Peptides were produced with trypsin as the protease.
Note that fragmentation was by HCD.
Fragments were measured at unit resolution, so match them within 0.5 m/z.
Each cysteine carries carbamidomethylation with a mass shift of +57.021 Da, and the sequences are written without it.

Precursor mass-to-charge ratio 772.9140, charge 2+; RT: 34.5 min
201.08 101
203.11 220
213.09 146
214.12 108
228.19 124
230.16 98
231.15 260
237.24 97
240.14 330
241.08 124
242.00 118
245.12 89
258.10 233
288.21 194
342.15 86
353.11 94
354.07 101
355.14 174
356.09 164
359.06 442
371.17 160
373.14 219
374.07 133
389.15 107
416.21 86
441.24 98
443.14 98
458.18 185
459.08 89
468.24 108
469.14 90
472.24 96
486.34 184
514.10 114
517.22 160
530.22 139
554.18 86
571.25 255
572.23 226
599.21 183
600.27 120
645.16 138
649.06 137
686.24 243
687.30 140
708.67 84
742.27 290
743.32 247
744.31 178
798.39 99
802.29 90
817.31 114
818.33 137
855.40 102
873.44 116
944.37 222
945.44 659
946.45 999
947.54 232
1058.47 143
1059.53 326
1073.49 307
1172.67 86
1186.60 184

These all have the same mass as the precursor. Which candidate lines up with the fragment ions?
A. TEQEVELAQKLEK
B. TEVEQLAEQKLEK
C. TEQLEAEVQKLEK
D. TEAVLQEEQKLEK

C fits best. The matched b and y ions number 6 for A, 5 for B, 12 for C and 5 for D.

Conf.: secure, 99%
Peak labels: b3+ (359.06), y9+ (1073.49), b2+ (231.15), y2-H2O+ (258.10), y8+ (944.37), a2+ (203.11), y10+ (1186.60), y4+ (517.22), y3-H2O+ (371.17), b2-H2O+ (213.09), y5+ (645.16), y7+ (873.44), y3+ (389.15), y7-H2O+ (855.40), b4+ (472.24), b3-NH3+ (342.15)